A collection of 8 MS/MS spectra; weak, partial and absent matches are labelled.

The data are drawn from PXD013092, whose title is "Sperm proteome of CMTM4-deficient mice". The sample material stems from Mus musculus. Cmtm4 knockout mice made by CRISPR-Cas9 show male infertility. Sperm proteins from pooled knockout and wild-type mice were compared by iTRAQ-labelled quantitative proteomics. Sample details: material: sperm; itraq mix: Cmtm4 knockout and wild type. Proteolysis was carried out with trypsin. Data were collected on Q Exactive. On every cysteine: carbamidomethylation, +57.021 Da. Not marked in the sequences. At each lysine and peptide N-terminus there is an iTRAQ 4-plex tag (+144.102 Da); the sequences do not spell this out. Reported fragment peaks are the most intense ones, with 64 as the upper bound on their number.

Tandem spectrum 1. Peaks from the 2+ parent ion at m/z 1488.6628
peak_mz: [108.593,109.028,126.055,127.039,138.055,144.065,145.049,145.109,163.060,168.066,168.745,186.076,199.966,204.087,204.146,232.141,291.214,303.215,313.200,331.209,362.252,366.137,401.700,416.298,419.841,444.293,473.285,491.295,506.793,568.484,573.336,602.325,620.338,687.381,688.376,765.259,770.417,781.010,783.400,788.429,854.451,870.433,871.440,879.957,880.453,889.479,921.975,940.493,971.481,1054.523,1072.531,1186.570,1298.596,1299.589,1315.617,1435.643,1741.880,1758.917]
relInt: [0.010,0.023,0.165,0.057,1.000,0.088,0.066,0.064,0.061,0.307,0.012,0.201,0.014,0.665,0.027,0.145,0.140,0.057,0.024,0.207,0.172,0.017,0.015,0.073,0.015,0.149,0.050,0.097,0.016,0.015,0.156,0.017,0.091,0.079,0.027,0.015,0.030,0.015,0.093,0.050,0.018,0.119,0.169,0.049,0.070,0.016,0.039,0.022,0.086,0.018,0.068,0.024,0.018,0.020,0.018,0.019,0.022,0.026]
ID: no confident match

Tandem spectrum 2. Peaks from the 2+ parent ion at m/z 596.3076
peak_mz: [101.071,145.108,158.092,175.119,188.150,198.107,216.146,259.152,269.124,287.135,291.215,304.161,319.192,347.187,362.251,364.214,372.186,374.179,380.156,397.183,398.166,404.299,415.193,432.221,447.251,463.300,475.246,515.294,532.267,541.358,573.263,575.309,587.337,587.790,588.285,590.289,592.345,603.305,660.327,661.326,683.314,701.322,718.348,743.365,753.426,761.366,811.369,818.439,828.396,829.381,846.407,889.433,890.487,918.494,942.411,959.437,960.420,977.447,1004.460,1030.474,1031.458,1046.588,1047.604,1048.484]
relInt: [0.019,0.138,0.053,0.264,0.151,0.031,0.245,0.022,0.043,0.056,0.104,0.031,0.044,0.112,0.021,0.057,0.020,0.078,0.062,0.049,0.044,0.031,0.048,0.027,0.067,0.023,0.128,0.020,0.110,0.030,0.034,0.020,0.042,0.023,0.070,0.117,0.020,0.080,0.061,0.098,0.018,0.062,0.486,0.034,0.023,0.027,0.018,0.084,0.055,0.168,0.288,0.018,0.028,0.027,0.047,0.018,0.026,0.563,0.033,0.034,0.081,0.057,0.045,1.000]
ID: NDPEETAK
Estimated probability: 80%
Also possible: none
Peak labels:
145.108,cleaved tag
259.152,b1
291.215,y1
362.251,y2
374.179,b2
463.300,y3
587.790,precursor-NH3(2+)
592.345,y4
818.439,y6

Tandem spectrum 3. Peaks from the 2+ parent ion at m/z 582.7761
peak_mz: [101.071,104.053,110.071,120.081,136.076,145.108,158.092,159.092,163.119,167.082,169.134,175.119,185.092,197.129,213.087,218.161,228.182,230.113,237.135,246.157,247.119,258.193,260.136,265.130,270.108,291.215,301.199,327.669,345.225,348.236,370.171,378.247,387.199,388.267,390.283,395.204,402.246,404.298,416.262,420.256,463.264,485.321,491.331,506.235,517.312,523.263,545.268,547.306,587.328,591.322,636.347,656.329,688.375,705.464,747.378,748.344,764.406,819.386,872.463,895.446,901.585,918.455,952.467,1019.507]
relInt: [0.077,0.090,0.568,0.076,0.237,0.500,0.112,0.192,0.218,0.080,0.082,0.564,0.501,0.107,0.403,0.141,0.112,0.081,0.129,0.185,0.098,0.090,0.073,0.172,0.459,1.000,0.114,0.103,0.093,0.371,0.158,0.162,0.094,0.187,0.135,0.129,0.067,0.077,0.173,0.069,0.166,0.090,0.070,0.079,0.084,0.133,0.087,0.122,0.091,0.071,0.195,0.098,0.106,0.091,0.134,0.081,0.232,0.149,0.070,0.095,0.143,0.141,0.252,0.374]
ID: none found

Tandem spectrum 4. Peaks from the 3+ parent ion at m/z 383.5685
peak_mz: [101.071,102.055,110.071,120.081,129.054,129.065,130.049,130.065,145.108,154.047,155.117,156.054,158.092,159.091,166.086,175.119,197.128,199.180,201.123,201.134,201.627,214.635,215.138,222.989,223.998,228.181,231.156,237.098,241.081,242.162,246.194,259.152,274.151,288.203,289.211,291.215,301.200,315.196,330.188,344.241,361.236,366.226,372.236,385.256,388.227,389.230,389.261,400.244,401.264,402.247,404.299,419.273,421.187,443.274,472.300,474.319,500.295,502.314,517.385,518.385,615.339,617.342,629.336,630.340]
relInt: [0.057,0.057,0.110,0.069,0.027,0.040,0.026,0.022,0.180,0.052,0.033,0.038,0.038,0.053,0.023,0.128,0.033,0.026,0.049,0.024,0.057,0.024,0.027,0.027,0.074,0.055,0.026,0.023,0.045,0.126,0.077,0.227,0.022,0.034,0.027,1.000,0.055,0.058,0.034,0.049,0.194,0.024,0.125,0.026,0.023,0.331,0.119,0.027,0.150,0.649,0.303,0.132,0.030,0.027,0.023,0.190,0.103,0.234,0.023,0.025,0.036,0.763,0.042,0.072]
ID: PFLDIQK
Estimated probability: 85%
Also possible: none
Organism: Mus musculus
Peak labels:
101.071,Q immonium
120.081,F immonium
145.108,cleaved tag
201.627,y2-NH3(2+)
242.162,b1
291.215,y1
361.236,a2
389.230,b2
401.264,y2-H2O
402.247,y2-NH3
419.273,y2
474.319,a3
502.314,b3
617.342,b4

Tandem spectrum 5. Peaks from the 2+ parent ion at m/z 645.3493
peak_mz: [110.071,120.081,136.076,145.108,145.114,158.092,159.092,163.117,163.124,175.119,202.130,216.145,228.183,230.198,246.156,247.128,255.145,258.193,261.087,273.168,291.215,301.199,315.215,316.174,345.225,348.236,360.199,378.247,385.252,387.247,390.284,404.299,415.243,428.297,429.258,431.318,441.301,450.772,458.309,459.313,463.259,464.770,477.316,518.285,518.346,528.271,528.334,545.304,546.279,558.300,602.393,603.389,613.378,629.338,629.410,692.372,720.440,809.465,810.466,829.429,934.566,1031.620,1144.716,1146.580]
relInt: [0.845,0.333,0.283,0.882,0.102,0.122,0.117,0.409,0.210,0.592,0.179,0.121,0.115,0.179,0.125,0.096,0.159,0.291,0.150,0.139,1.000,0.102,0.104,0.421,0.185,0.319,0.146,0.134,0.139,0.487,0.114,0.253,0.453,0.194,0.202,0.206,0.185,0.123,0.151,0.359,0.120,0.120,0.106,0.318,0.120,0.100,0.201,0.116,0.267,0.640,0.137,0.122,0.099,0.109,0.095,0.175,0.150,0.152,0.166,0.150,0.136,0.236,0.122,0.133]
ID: none found

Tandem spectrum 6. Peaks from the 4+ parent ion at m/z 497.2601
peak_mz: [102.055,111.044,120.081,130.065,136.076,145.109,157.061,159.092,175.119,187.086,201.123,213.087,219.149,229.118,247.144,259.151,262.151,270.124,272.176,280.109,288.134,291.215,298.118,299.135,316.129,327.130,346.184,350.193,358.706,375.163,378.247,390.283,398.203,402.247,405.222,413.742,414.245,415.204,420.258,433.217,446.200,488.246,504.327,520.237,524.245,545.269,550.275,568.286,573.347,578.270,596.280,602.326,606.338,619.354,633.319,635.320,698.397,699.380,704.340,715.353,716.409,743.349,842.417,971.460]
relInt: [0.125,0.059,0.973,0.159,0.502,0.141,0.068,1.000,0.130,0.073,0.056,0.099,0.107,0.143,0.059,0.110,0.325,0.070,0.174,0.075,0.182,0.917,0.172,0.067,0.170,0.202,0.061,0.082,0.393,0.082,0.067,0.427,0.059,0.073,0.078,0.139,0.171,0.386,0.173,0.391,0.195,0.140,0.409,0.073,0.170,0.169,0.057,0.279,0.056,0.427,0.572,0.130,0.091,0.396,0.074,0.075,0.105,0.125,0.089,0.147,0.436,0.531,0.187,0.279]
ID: not identified

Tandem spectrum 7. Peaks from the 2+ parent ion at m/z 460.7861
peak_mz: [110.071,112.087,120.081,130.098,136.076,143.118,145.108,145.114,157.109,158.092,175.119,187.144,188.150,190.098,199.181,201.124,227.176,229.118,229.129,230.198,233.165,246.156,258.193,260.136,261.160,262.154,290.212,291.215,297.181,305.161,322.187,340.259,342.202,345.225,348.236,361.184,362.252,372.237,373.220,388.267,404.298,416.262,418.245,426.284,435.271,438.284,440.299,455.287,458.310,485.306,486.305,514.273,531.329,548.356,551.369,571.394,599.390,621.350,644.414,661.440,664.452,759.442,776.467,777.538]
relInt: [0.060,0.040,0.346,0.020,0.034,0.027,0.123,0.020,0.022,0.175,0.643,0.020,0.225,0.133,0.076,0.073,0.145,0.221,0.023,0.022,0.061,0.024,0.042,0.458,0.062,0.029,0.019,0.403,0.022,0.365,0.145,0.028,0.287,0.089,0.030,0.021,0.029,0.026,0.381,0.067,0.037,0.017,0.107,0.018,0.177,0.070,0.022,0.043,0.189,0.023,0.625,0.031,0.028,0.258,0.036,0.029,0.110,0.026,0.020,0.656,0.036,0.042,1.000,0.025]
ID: none found

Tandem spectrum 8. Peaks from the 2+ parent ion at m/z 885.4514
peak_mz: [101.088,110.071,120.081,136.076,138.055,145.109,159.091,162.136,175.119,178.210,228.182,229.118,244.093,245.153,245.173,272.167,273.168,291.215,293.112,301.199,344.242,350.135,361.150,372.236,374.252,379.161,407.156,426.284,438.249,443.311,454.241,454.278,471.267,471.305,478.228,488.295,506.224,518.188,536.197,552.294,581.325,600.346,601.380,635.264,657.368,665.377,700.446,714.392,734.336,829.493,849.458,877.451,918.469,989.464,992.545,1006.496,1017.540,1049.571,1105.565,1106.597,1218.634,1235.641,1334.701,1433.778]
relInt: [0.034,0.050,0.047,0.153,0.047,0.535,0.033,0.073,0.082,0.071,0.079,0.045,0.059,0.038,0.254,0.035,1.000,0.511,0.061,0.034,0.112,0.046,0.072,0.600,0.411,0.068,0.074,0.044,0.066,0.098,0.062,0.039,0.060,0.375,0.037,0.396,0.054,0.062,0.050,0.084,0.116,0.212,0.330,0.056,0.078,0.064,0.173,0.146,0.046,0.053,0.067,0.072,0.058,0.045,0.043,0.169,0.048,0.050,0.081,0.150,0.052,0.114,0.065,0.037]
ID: unassigned